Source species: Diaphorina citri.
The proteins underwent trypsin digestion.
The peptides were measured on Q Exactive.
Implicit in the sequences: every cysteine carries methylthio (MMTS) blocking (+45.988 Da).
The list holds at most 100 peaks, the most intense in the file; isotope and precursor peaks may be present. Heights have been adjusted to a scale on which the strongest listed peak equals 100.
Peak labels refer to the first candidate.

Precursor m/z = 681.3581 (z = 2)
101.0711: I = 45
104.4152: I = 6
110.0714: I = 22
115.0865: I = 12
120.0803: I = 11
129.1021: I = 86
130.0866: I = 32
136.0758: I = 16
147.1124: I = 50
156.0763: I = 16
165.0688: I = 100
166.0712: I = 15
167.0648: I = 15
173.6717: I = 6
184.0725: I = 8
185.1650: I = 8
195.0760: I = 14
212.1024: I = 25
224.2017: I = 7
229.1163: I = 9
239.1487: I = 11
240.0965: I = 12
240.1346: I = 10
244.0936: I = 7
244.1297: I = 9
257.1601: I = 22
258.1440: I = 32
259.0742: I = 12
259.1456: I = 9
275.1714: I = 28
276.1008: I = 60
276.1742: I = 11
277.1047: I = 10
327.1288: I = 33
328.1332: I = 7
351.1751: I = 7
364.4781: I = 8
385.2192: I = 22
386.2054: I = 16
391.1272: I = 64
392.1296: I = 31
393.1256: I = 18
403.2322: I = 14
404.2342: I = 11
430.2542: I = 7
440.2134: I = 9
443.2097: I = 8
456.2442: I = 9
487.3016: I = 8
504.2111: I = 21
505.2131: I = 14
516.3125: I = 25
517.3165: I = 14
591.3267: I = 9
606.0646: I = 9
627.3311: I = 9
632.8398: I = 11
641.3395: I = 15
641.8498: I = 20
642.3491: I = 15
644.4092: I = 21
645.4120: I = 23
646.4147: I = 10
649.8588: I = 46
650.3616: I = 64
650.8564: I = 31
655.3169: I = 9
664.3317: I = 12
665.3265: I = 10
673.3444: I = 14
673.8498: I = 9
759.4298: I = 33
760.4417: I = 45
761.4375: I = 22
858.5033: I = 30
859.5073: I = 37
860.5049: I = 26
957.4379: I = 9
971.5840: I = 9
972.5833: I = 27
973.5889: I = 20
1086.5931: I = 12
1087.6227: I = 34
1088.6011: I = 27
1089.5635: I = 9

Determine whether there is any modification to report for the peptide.
Yes, namely oxidation on M1.

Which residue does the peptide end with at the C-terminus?
Lysine (K).

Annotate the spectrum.
147.1124 y1 +K, 275.1714 y2 +Q, 403.2322 y3 +Q, 516.3125 y4 +L, 644.4092 y5 +K, 759.4298 y6 +D, 858.5033 y7 +V, 971.5840 y8 +L, 276.1008 b2 +M(ox)Q, 391.1272 b3 +D, 504.2111 b4 +L, 129.1021 y1-H2O, 130.0866 y1-NH3, 257.1601 y2-H2O, 258.1440 y2-NH3, 385.2192 y3-H2O, 386.2054 y3-NH3, 212.1024 b2-CH4SO, 259.0742 b2-NH3, 327.1288 b3-CH4SO, 440.2134 b4-CH4SO, 443.2097 internal-DLVD, 456.2442 internal-QDLV, 101.0711 immonium Q, 259.1456 y2-NH3 13C, 276.1742 y2 13C, 277.1047 b2 13C, 328.1332 b3-CH4SO 13C, 392.1296 b3 13C, 505.2131 b4 13C, 517.3165 y4 13C

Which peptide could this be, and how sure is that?
M(ox)QDLVDKLQQK [near certain]